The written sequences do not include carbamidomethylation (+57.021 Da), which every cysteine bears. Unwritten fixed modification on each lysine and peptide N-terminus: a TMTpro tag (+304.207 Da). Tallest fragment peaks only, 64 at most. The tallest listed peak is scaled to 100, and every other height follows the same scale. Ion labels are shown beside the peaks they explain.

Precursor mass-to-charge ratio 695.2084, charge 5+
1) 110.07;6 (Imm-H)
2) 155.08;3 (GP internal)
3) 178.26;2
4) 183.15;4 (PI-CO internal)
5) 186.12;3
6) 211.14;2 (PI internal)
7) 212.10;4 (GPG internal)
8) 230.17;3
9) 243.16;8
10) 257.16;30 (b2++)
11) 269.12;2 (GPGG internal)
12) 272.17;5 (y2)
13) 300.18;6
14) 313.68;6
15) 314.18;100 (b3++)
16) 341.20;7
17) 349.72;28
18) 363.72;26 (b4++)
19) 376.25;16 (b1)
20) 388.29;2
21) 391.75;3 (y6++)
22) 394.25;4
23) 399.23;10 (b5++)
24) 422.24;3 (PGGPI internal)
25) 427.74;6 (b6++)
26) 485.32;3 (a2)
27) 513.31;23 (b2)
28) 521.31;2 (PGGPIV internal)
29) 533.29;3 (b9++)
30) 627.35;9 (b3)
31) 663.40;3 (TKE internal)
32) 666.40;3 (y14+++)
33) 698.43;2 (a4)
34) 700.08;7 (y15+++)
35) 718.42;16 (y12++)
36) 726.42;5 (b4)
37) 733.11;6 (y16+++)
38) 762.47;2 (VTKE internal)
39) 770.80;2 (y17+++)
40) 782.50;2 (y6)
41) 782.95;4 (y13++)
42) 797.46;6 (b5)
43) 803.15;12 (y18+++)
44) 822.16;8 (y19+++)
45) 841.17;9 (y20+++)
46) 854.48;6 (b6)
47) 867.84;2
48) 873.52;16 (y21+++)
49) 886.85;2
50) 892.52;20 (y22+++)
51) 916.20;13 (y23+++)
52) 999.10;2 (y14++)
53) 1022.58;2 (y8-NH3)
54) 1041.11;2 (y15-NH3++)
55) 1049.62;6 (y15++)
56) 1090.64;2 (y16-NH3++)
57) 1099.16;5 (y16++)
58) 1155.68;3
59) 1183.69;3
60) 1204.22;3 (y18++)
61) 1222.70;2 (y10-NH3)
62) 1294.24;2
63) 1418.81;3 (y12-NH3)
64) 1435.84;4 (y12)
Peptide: AHNVAGPGGPIVTKEPVTVQEILQRPR [0.99]
Modifications: only the fixed ones
Error: +2.5 ppm
Share of listed intensity explained: 84%
Bond coverage: 17 of 26
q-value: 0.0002
Protein match: Myosin-binding protein C, cardiac-type (Mybpc3, O70468)
Residues: 942-968
Organism: Mus musculus
Neutral mass: 3471.006 Da
Residues whose order the peaks leave open: P16-E21, I22-R25, P26-R27

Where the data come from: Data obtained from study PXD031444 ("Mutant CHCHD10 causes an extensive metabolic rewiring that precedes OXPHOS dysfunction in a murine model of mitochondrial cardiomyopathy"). The specimen is from Mus musculus. Sample conditions: material: heart. For digestion, trypsin was used. The fragmentation method was HCD, and the measurements were made on Orbitrap Fusion Lumos.